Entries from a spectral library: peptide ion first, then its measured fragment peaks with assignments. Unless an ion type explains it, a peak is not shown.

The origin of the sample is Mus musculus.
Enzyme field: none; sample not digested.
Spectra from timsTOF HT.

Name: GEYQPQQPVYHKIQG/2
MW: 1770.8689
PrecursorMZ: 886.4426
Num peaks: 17
317.182 222 y3
350.137 150 b3
445.275 446 y4
460.190 118 b4-H2O
478.190 602 b4
582.331 127 y5
647.852 999 y11 2+
703.304 161 b6
703.358 153 y12-NH3 2+
711.875 150 y12 2+
784.895 222 b13 2+
793.417 720 y13 2+
848.935 132 b14 2+
877.933 466 precursor-NH3 2+
941.508 173 y8
1294.681 121 y11
1327.611 121 b11
Est. probability: 99%